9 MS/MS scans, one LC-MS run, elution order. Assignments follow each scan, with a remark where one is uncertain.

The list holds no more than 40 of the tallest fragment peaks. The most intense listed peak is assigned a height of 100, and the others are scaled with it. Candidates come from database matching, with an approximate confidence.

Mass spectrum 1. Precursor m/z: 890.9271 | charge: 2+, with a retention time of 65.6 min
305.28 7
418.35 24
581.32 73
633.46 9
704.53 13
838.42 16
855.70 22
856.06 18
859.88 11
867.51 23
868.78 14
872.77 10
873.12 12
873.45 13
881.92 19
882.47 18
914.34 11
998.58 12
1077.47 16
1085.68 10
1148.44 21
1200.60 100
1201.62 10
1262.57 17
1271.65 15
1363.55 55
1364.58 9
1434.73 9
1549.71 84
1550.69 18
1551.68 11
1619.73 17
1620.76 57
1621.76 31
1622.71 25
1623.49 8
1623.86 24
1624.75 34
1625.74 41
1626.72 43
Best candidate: (tmtpro)-LTNAYMSDAYN(deam)GR [near certain, 99%]
Ion assignments:
* 418.35 = b1
* 581.32 = y5
* 633.46 = b3
* 704.53 = b4
* 867.51 = b5
* 881.92 = precursor-H2O 2+
* 914.34 = y8
* 998.58 = b6
* 1077.47 = y9
* 1085.68 = b7
* 1148.44 = y10
* 1200.60 = b8
* 1201.62 = b8 iso1
* 1262.57 = y11
* 1271.65 = b9
* 1363.55 = y12
* 1364.58 = y12 iso1
* 1434.73 = b10
* 1549.71 = b11
* 1550.69 = b11 iso1

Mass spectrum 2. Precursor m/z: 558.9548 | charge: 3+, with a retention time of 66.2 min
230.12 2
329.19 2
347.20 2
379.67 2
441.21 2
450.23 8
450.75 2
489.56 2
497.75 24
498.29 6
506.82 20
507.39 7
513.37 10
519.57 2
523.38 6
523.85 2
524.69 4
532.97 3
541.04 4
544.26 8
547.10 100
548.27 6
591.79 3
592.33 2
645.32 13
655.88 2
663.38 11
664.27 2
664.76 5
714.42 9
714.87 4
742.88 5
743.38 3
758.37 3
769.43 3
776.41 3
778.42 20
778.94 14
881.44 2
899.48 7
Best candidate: (tmtpro)-FSSDGTITSQVGAT [toss-up, 60%] or none of these [toss-up, 40%]
Ion assignments:
* 230.12 = y3-H2O
* 329.19 = y4-H2O
* 347.20 = y4
* 450.23 = b6 2+
* 497.75 = b7-H2O 2+
* 506.82 = b7 2+
* 544.26 = y6-H2O
* 645.32 = y7-H2O
* 655.88 = b10-H2O 2+
* 663.38 = y7
* 664.27 = y7 iso1
* 714.42 = b11 2+
* 742.88 = b12 2+
* 769.43 = b13-H2O 2+
* 776.41 = y8
* 778.42 = b13 2+
* 881.44 = b6-H2O
* 899.48 = b6

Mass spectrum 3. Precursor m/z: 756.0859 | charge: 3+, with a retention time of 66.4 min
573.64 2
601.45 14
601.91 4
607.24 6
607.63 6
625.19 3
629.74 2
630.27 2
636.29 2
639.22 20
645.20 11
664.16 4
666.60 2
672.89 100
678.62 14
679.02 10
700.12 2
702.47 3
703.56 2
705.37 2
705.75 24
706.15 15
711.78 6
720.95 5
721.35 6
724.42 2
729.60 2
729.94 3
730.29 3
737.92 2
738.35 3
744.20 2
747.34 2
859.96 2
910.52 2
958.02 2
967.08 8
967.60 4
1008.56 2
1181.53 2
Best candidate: (tmtpro)-LK(tmtpro)AEVSHTEDTITVD [toss-up, 50%] or none of these [toss-up, 50%]
Ion assignments:
* 601.45 = b11-H2O 3+
* 639.22 = b12-H2O 3+
* 645.20 = b12 3+ or y6-H2O
* 672.89 = y12 2+ or b13-H2O 3+
* 678.62 = b7-H2O 2+
* 737.92 = b8 2+
* 859.96 = b10 2+
* 967.08 = b12 2+

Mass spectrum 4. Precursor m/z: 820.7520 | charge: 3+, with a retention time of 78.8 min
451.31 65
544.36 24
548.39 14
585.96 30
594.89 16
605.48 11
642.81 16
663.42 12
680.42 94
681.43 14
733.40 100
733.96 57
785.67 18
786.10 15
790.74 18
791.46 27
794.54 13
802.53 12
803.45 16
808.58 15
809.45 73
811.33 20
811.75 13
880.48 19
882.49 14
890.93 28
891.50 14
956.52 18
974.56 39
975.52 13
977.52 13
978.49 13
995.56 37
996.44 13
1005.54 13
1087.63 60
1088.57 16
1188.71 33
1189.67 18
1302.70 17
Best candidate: (tmtpro)-LTYEYLTNYDAENN(deam)K(tmtpro) [likely, 70%] or (tmtpro)-LTYEYLTNYDAEN(deam)NK(tmtpro) [long shot, 30%]
Ion assignments for the leading candidate:
* 451.31 = y1
* 544.36 = b6 2+
* 548.39 = y2-H2O
* 585.96 = b7-H2O 2+
* 594.89 = b7 2+
* 663.42 = y3-NH3
* 680.42 = y3
* 681.43 = y3 iso1
* 733.40 = b9 2+
* 809.45 = y4
* 811.33 = b4
* 880.48 = y5
* 890.93 = b12 2+
* 956.52 = b5-H2O
* 974.56 = b5
* 975.52 = b5 iso1
* 977.52 = y6-H2O
* 995.56 = y6
* 996.44 = y6 iso1
* 1005.54 = b14 2+
* 1087.63 = b6
* 1088.57 = b6 iso1
* 1188.71 = b7
* 1189.67 = b7 iso1
* 1302.70 = b8

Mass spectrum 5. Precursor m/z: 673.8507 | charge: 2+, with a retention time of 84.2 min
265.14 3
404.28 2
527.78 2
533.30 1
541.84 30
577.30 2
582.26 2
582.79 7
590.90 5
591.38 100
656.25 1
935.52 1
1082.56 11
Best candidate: (tmtpro)-VSSDQNFVF [very likely, 90%]
Ion assignments:
* 265.14 = y2
* 404.28 = b1
* 935.52 = b6
* 1082.56 = b7

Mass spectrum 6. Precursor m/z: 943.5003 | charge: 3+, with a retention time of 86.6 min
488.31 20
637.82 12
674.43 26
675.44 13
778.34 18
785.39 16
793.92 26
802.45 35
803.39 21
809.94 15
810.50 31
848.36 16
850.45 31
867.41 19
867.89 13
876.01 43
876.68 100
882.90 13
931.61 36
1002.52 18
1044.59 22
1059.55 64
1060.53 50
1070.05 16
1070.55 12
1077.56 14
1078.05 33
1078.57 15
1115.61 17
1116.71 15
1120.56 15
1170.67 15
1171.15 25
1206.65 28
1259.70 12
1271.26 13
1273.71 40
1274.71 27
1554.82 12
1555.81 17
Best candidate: (tmtpro)-AAADGTGPVAGTPVVTVGAEGAWAELR selected as M+1 [very likely, 90%]
Ion assignments:
* 488.31 = y4
* 674.43 = y5
* 675.44 = y5 iso1
* 778.34 = y15 2+
* 785.39 = y7-NH3 or b15 2+
* 802.45 = y7
* 803.39 = y7 iso1
* 876.01 = b17-H2O 2+
* 931.61 = y8
* 1002.52 = y9
* 1044.59 = b9
* 1059.55 = y10
* 1060.53 = y10 iso1
* 1070.05 = y22 2+
* 1078.05 = b22 2+
* 1115.61 = b10
* 1116.71 = b10 iso1
* 1170.67 = b23 2+
* 1259.70 = y12
* 1273.71 = b12
* 1274.71 = b12 iso1
* 1554.82 = y15

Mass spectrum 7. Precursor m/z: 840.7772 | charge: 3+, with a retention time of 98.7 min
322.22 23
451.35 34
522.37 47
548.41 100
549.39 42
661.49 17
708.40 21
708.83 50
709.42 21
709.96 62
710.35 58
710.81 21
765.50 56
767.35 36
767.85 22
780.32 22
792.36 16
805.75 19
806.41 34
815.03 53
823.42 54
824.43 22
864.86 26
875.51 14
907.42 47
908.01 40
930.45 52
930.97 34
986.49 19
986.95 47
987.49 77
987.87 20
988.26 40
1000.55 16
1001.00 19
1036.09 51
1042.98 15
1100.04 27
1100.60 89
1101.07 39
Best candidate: no reliable match

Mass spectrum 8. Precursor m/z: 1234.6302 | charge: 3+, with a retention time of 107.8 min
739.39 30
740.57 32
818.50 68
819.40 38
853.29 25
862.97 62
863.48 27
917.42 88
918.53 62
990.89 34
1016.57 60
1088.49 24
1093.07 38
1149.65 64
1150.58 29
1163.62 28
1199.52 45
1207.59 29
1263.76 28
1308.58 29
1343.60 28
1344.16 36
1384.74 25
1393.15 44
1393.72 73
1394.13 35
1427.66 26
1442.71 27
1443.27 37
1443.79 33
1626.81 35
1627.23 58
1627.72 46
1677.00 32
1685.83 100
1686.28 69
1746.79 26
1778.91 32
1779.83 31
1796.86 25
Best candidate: (tmtpro)-VTAYPALELDM(ox)QAAGATFQDAEAVVDGTLVSAR selected as M+1 [toss-up, 40%] or (tmtpro)-VTAYPALELDM(ox)Q(deam)AAGATFQDAEAVVDGTLVSAR [long shot, 15%] or none of these [toss-up, 45%]
Ion assignments for the leading candidate:
* 739.39 = b4
* 818.50 = y8
* 819.40 = y8 iso1
* 917.42 = y9
* 918.53 = y9 iso1
* 1016.57 = y10
* 1149.65 = b8
* 1150.58 = b8 iso1
* 1207.59 = b20 2+
* 1343.60 = b23 2+
* 1384.74 = y14-H2O
* 1393.15 = b24 2+
* 1442.71 = b25 2+
* 1778.91 = y17
* 1779.83 = y17 iso1

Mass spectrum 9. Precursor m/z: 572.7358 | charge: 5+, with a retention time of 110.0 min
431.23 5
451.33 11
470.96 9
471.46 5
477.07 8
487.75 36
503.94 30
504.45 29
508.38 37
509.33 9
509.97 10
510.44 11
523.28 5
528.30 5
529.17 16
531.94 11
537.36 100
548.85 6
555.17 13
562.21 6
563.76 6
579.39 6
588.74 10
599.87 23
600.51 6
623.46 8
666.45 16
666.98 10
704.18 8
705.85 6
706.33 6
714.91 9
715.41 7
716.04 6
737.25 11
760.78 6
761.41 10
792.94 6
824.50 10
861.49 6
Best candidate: (tmtpro)-RSPDVPIEETVGVLAELVAAGK(tmtpro) selected as M+1 [near certain, 99%]
Ion assignments:
* 451.33 = y1
* 508.38 = y2
* 509.33 = y2 iso1
* 531.94 = y8 2+
* 579.39 = y3
* 599.87 = b8 2+
* 666.45 = y11 2+
* 714.91 = b10 2+
* 792.94 = b12 2+

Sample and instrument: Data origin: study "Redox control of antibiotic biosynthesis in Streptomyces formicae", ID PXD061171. Species sampled: Streptomyces formicae. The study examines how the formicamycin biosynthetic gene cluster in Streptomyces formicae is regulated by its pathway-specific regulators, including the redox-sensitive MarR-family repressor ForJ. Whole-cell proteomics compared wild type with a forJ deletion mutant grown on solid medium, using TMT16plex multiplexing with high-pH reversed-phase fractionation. The sample: material: whole-cell biomass; medium: SFM agar; time: 5 days growth. enzyme=trypsin. MS instrument: Orbitrap Eclipse | fragmentation: CID. Fragment masses are of low resolution, good to about 0.5 m/z.